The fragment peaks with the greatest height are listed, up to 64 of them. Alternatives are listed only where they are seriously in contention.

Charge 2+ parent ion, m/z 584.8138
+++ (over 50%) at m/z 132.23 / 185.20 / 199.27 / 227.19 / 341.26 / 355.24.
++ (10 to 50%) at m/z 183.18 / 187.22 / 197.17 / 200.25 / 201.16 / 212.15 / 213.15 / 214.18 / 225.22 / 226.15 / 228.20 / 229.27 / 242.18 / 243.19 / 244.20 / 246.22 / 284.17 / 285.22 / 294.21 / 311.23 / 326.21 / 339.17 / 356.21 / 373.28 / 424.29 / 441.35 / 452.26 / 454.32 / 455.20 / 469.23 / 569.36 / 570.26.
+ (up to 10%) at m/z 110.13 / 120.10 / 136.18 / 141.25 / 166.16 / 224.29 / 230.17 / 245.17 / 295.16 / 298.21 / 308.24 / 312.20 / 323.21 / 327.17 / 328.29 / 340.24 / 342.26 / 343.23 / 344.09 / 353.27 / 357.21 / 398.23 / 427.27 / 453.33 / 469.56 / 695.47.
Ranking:
  LLGNAPEVENI - 99%
Modified residues: none
Chemical formula: C51H85N13O18
Monoisotopic mass: 1167.6136 Da
Error: -0.4 ppm
Explained intensity: 22%
Backbone bonds with an ion: 7 of 10
Source protein: Hexamerin 110 (Hex110, A0A7M6UMR7)
Residues: 404-414
Observed mass: 1167.613 Da
Peptide ends: one end was not made by the enzyme
Stretches of unproven order: P6-E7, V8-E9
Annotated peaks: 227.19 = b2, 199.27 = a2, 132.23 = y1, 246.22 = y2, 469.23 = b5, 452.26 = b5-NH3, 284.17 = b3, 695.47 = b7, 398.23 = b4

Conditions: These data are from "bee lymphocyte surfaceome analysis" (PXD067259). The specimen is from Apis mellifera. Experimental condition: material: hemocytes; extract: cell-surface tryptic shaving peptides. The enzyme used for digestion was trypsin. Tandem mass spectra were obtained on Orbitrap Exploris 240 by means of HCD fragmentation. Fragment m/z values are accurate only to about 0.5.